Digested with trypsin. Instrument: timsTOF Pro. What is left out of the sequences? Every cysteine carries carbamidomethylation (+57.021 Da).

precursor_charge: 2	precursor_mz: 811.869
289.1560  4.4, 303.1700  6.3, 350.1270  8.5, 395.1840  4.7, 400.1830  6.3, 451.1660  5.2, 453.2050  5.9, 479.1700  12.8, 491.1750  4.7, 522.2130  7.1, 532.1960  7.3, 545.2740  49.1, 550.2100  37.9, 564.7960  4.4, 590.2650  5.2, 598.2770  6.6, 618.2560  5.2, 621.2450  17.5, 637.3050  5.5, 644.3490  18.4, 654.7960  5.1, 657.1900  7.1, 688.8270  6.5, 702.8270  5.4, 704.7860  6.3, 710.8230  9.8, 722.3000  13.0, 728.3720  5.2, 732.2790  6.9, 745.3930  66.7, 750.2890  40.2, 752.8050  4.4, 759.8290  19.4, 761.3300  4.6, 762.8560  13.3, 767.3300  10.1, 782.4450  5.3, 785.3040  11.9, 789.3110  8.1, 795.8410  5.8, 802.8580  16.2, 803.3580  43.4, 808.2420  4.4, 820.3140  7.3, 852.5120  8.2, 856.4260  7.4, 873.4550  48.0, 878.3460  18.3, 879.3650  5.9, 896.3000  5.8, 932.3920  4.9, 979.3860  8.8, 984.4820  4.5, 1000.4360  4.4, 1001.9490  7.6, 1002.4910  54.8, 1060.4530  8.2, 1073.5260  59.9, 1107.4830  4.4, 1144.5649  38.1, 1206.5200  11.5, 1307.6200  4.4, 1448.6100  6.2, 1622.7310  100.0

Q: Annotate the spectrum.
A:
303.1700  y2
350.1270  b3
400.1830  int AAEQ
479.1700  b4
522.2130  a5
532.1960  b5-H2O
545.2740  y4
550.2100  b5
621.2450  b6
637.3050  y11(2+)
644.3490  y5
728.3720  y6-NH3
732.2790  b7-H2O
745.3930  y6
750.2890  b7
759.8290  y13-NH3(2+)
802.8580  parent-H2O(2+)
803.3580  parent-NH3(2+)
856.4260  y7-NH3
873.4550  y7
878.3460  b8
979.3860  b9
984.4820  y8-H2O
1002.4910  y8
1060.4530  b10-H2O
1073.5260  y9
1144.5649  y10
1206.5200  b11
1448.6100  b13
1622.7310  parent

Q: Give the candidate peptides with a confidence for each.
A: {"SDFEAAEQTVQNQR": "confident, 99%"}

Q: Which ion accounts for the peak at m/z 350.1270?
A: What appears at m/z 350.1270 is b3, namely the first 3 residues (SDF), charge 1+.